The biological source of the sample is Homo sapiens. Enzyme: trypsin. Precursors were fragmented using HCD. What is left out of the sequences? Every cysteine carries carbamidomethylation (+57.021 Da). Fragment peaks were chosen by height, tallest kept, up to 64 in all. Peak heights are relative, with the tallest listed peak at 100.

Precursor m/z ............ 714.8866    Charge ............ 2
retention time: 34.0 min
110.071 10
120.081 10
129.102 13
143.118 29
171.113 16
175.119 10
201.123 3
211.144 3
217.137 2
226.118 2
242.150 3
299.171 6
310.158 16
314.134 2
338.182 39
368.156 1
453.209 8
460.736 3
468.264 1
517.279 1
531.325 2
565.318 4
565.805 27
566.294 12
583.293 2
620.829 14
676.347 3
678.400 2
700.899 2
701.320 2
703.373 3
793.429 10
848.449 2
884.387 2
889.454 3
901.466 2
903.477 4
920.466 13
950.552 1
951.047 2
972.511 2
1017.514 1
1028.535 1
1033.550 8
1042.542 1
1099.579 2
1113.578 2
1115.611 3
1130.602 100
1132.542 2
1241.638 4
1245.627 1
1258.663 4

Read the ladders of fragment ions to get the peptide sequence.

Precursor m/z = 714.8866, charge = 2+, neutral mass = 1427.759 Da.

Reading from the C-terminal end, the y series starts at water plus a proton (19.018):
y1 175.119: +156.101 = R
y2 338.182: +163.063 = Y
y3 453.209: +115.027 = D
y4 566.294: +113.085 = L/I
y5 920.466: +354.172 = K(+226.08)
y6 1033.550: +113.084 = L/I
y7 1130.602: +97.052 = P
y8 1258.663: +128.061 = Q
From the final y ion to the whole peptide (MH+): 170.10 = a gap that could be A + V, or G + L/I

The b ions, taken from the N-terminus, build up from a proton (1.007):
b2 171.113: +170.106 = a gap that could be A + V, or G + L/I
b3 299.171: +128.058 = Q

From these steps alone: <170.106>QPLK(bio)LDYR. Mass does not tell L from I, so L stands for either.

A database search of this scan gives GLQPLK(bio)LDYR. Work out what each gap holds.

GL accounts for the 170.106 gap (calc. 170.106).
Total: 1427.760 Da calculated, 1427.759 Da from the precursor.

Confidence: 0.90
Explained peaks:
mz,ion
143.12,a2
171.11,b2
175.12,y1
211.14,internal-PL
226.12,internal-QP
242.15,internal-LQ
299.17,b3
338.18,y2
453.21,y3
460.74,y5^2
468.26,internal-LK(bio)
517.28,y6^2
565.32,internal-PLK(bio)
565.81,y7^2
566.29,y4
583.29,internal-K(bio)LD
620.83,y8-18^2
678.40,internal-PLK(bio)L
793.43,internal-PLK(bio)LD
920.47,y5
1033.55,y6
1113.58,y7-17
1130.60,y7
1241.64,y8-17
1258.66,y8